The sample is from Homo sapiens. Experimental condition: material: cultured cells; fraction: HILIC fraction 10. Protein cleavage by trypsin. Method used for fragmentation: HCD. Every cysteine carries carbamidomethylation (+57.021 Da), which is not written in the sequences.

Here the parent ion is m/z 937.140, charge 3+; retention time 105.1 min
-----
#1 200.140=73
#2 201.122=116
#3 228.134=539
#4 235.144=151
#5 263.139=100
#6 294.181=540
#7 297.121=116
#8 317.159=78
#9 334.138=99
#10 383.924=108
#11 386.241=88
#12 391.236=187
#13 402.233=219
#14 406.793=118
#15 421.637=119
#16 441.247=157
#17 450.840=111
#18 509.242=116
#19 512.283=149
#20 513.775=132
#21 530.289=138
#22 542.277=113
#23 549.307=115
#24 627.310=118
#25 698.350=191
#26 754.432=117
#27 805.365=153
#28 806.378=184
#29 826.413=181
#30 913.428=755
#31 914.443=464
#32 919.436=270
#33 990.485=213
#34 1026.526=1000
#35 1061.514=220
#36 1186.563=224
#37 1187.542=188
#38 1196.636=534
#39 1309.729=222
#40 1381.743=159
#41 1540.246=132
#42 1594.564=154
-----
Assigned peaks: 1026.526 b9; 913.428 y8; 294.181 y2; 228.134 b2; 1196.636 b11; 1186.563 y10; 1309.729 b12; 698.350 y6; 826.413 y7; 441.247 y3; 512.283 y4; 513.775 b9++; 627.310 y5; 754.432 b6; 201.122 int. LS; 334.138 int. DAF; 200.140 a2
Candidate: LNLYLHSGQVALANQCLSQADAFFK selected as M+1 (prob. 45%); else LNLYLHSGQVALAN[Deamidated]QCLSQADAFFK (prob. 30%); else LNLYLHSGQVALANQ[Deamidated]CLSQADAFFK (prob. 15%)
Protein's organism: Homo sapiens; Neutral mass: 2808.398 Da (M+1 peak)